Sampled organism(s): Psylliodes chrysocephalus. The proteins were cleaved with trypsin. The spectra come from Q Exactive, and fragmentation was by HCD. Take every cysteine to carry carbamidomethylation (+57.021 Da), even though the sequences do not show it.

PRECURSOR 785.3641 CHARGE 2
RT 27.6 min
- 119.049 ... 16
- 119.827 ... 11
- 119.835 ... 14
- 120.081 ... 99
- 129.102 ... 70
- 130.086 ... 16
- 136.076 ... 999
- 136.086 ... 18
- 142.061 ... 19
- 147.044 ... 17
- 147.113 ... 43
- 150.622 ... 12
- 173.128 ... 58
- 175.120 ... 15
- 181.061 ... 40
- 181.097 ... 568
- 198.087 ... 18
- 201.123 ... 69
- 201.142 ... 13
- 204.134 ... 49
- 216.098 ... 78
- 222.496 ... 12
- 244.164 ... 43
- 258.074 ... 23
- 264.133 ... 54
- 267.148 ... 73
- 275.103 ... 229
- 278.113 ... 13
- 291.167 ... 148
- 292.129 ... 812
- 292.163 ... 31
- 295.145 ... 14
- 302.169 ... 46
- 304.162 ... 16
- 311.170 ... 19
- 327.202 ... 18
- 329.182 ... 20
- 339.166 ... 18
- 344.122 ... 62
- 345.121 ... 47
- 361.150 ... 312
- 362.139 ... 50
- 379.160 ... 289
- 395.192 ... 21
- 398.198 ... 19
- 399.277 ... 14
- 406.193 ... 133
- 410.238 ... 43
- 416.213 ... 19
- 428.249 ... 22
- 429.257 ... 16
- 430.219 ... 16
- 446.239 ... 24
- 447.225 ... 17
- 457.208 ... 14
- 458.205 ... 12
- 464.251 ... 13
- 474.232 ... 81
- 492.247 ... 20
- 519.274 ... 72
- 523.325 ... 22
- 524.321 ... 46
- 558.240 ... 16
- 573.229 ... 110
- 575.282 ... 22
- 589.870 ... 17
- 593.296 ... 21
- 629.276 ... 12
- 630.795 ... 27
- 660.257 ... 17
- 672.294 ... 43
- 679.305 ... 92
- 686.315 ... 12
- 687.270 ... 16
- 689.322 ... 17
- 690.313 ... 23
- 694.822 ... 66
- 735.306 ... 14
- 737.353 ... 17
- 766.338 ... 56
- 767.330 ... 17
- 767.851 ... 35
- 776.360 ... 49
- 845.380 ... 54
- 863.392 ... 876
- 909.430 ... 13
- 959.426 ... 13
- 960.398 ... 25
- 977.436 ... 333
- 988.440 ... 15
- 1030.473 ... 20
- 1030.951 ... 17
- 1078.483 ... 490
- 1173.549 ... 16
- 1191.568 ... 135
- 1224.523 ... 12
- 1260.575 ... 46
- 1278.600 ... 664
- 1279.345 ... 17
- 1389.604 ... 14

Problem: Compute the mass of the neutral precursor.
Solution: A neutral mass of 1568.714 Da follows from (m/z − 1.00728) × 2.

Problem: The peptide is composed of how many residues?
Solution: It contains 14 residues.

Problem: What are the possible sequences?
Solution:
* YQSLTNPSCLDSGK, 99%

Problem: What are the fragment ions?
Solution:
| m/z | ion |
|---|---|
| 147.113 | y1 |
| 204.134 | y2 |
| 291.167 | y3 |
| 406.193 | y4 |
| 519.274 | y5 |
| 679.305 | y6 |
| 766.338 | y7 |
| 863.392 | y8 |
| 977.436 | y9 |
| 1078.483 | y10 |
| 1191.568 | y11 |
| 1278.600 | y12 |
| 292.129 | b2 |
| 379.160 | b3 |
| 492.247 | b4 |
| 593.296 | b5 |
| 129.102 | y1-H2O |
| 130.086 | y1-NH3 |
| 845.380 | y8-H2O |
| 959.426 | y9-H2O |
| 1173.549 | y11-H2O |
| 630.795 | y12-H2O²⁺ |
| 694.822 | y13-H2O²⁺ |
| 275.103 | b2-NH3 |
| 361.150 | b3-H2O |
| 362.139 | b3-NH3 |
| 474.232 | b4-H2O |
| 575.282 | b5-H2O |
| 689.322 | b6-H2O |
| 690.313 | b6-NH3 |
| 264.133 | a2 |
| 464.251 | a4 |
| 776.360 | precursor-H2O²⁺ |
| 173.128 | internal SL-CO |
| 198.087 | internal QS-H2O |
| 201.123 | internal SL |
| 216.098 | internal QS |
| 302.169 | internal SLT |
| 311.170 | internal QSL-H2O |
| 329.182 | internal QSL |
| 345.121 | internal PSC |
| 416.213 | internal SLTN |
| 458.205 | internal PSCL |
| 136.076 | immonium Y |

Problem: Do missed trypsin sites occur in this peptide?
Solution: No site was missed.

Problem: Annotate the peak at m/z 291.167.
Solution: The ion at m/z 291.167 is y3, corresponding to the last 3 residues (SGK), charge 1+.

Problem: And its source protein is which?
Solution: Heat shock protein 83 (PSYICH_LOCUS6108, A0A9P0GD21), residues 54 to 67.

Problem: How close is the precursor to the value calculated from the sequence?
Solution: Error -0.3 ppm vs. calculated m/z 785.3643.